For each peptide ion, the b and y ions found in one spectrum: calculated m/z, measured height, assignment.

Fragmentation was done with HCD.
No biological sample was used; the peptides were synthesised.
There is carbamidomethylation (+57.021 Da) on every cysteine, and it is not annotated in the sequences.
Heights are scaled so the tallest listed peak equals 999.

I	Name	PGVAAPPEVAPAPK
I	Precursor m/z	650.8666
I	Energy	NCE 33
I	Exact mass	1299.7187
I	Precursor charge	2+
     Ion m/z          int        label
======================================
      147.11           34           y1
      155.08          320           b2
      244.17          146           y2
      254.15          334           b3
      315.20            9           y3
      325.19          288           b4
      396.22          215           b5
      404.73           34         y8²⁺
      412.26          229           y4
      453.26          145         y9²⁺
      483.29           79           y5
      493.28           36           b6
      582.36           40           y6
      711.40           24           y7
      719.37           11           b8
      808.46          161           y8
      818.44           11           b9
      889.48           17          b10
      905.51          999           y9
      976.55          195          y10
     1047.58          190          y11
     1057.57            9          b12
     1146.65           30          y12
     1203.67           56          y13
END

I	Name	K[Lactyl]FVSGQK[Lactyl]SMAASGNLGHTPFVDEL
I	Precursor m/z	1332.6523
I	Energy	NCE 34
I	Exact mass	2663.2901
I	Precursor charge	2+
     Ion m/z          int        label
======================================
      261.14           29           y2
      348.19          999           b2
      376.17           39           y3
      447.26          779           b3
      534.29          173           b4
      591.31           38           b5
      622.31           28           y5
      719.36          629           y6
      719.37          629           b6
      820.41          159           y7
      919.49           75           b7
      957.47          108           y8
     1014.49          150           y9
     1127.57           66          y10
     1298.64           81          y12
     1385.67          124          y13
     1456.71          142          y14
     1527.74           76          y15
     1658.78           32          y16
     1745.82          108          y17
END

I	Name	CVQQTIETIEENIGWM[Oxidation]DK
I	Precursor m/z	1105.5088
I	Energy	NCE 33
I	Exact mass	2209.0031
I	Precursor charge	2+
     Ion m/z          int        label
======================================
      147.11          571           y1
      262.14          133           y2
      409.18          627           y3
      595.25          265           y4
      652.28          999           y5
      765.36          385           y6
      879.40          266           y7
     1008.45          117           y8
     1137.49          301           y9
     1250.57           99          y10
     1351.62          222          y11
     1480.66          178          y12
     1593.75          103          y13
     1694.79          333          y14
END

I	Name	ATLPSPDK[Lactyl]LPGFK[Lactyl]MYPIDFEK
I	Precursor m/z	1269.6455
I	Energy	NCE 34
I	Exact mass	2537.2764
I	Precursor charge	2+
     Ion m/z          int        label
======================================
      147.11           75           y1
      173.09           47           b2
      276.16           50           y2
      286.18           20           b3
      383.23           27           b4
      423.22          168           y3
      470.26           18           b5
      538.25          220           y4
      651.33           45           y5
      748.39          999           y6
      772.38           91        y12²⁺
      882.46           62           b8
      911.45          360           y7
      995.54           26           b9
     1042.49          174           y8
     1242.61          123           y9
     1389.68           45          y10
     1446.70           52          y11
     1543.75          830          y12
     1656.83           75          y13
     1856.95           21          y14
     1971.98           19          y15
END

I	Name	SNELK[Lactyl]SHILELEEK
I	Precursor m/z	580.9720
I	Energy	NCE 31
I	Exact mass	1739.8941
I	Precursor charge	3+
     Ion m/z          int        label
======================================
      147.11          649           y1
      202.08          815           b2
      276.16          440           y2
      324.17           49         y5²⁺
      331.12          277           b3
      405.20          154           y3
      505.78          103         y8²⁺
      518.28          153           y4
      549.30          277         y9²⁺
      612.32           51        b10²⁺
      644.32           27           b5
      647.32          150           y5
      649.35          999        y10²⁺
      705.90          352        y11²⁺
      733.38           35        b12²⁺
      760.41          379           y6
      770.42          391        y12²⁺
      827.44           86        y13²⁺
      868.42           13           b7
      873.49          260           y7
      981.50            9           b8
     1010.55          107           y8
     1097.58          177           y9
     1297.70           29          y10
END

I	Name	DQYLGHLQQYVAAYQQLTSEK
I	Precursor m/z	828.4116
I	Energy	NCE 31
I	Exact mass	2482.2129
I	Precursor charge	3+
     Ion m/z          int        label
======================================
      147.11          480           y1
      244.09          326           b2
      276.16           80           y2
      363.19          387           y3
      407.16          261           b3
      464.24          295           y4
      520.24          152           b4
      534.27          131         y9²⁺
      577.32          223           y5
      623.80          384        b10²⁺
      673.33          241        b11²⁺
      705.38          218           y6
      708.85          190        b12²⁺
      714.32          272           b6
      744.37          184        b13²⁺
      827.40           75           b7
      828.92          999        y14²⁺
      955.46          601           b8
      996.50          303           y8
     1067.54          703           y9
     1083.52          461           b9
     1104.54           72        b19²⁺
     1138.57          856          y10
     1237.64          108          y11
     1246.59          270          b10
     1345.65           75          b11
     1416.69          183          b12
END

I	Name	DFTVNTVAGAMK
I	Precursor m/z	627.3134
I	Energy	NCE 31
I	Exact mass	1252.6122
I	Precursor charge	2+
     Ion m/z          int        label
======================================
      147.11          712           y1
      263.10          658           b2
      278.15          175           y2
      349.19           19           y3
      364.15          454           b3
      396.21           98         y8²⁺
      406.21          407           y4
      463.22           29           b4
      477.25          346           y5
      576.32          249           y6
      677.37          109           y7
      678.31           32           b6
      791.41          999           y8
      890.48          331           y9
      991.52          392          y10
     1138.59            9          y11
END

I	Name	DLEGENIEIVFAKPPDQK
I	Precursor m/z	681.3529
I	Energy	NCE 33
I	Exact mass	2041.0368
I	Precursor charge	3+
     Ion m/z          int        label
======================================
      138.09           13         y2²⁺
      147.11           31           y1
      229.12          351           b2
      275.17           77           y2
      292.66            4         y5²⁺
      356.70            5         y6²⁺
      358.16           46           b3
      390.20           20           y3
      392.22            2         y7²⁺
      415.18           19           b4
      465.76           35         y8²⁺
      487.25           57           y4
      515.29           38         y9²⁺
      571.83           28        y10²⁺
      584.30          999           y5
      636.35           61        y11²⁺
      658.27            6           b6
      692.90           29        y12²⁺
      712.40          180           y6
      749.92           30        y13²⁺
      771.35           21           b7
      783.44          168           y7
      814.44            8        y14²⁺
      842.95           50        y15²⁺
      884.44           21        b16²⁺
      900.39            7           b8
      907.47           33        y16²⁺
      930.50          373           y8
     1013.48            4           b9
     1029.57          327           y9
     1142.66          168          y10
     1271.70          177          y11
     1384.78           23          y12
     1498.83            5          y13
END

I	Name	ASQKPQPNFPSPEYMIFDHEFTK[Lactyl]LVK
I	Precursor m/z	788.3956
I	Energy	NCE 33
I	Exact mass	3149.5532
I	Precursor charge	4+
     Ion m/z          int        label
======================================
      147.11          628           y1
      159.08          248           b2
      246.18          147           y2
      359.27          100           y3
      426.22          137         b8²⁺
      499.76          214         b9²⁺
      537.30          117         y8²⁺
      640.34          404           b6
      657.00          268        y15³⁺
      767.38          120        y18³⁺
      790.41          223        y12²⁺
      851.44          407           b8
      871.94          288        y13²⁺
      936.47          125        y14²⁺
      984.99          999        y15²⁺
      998.51          452           b9
     1028.51          349        y16²⁺
     1073.60          314           y8
     1077.03          501        y17²⁺
     1150.57          133        y18²⁺
     1188.63          251           y9
     1335.69          464          y10
     1448.78          200          y11
END

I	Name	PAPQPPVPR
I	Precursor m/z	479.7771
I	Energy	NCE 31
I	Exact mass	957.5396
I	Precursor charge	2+
     Ion m/z          int        label
======================================
      169.10          210           b2
      175.12           48           y1
      234.65           22         y4²⁺
      266.15           13           b3
      272.17           24           y2
      283.18          325         y5²⁺
      371.24            2           y3
      394.21           37           b4
      395.73          256         y7²⁺
      431.25           17         y8²⁺
      468.29           61           y4
      565.35          999           y5
      693.40           40           y6
      790.46          248           y7
      861.49           32           y8
END

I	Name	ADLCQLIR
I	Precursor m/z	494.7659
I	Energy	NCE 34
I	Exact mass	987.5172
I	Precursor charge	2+
     Ion m/z          int        label
======================================
      175.12          410           y1
      187.07          175           b2
      288.20          205           y2
      300.16           48           b3
      345.19          117         y5²⁺
      401.29          233           y3
      401.73           32         y6²⁺
      460.19           23           b4
      529.35          571           y4
      588.24           17           b5
      689.38          999           y5
      802.46          422           y6
      917.49          128           y7
END

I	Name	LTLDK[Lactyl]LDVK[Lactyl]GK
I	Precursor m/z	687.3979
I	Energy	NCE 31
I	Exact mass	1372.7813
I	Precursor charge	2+
     Ion m/z          int        label
======================================
      147.11          460           y1
      204.13          613           y2
      215.14          801           b2
      322.19           22         b5²⁺
      328.22           46           b3
      404.25          758           y3
      443.25          133           b4
      466.28           52         y7²⁺
      503.32          371           y4
      523.79           26         y8²⁺
      580.33          216         y9²⁺
      614.35            4        b10²⁺
      618.35          830           y5
      643.37          159           b5
      731.43          999           y6
      871.48           34           b7
      931.55          547           y7
      970.55            4           b8
     1046.57          824           y8
     1159.66          646           y9
     1170.66            8           b9
     1260.70          168          y10
END

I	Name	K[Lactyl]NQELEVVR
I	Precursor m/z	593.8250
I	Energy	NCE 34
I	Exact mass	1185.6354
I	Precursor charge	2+
     Ion m/z          int        label
======================================
      175.12          653           y1
      274.19          165           y2
      308.19            8         y5²⁺
      315.17          413           b2
      373.26          257           y3
      443.22          161           b3
      502.30          334           y4
      572.27           51           b4
      615.38          568           y5
      685.35           17           b5
      744.43          611           y6
      814.39           20           b6
      872.48          999           y7
      986.53          787           y8
END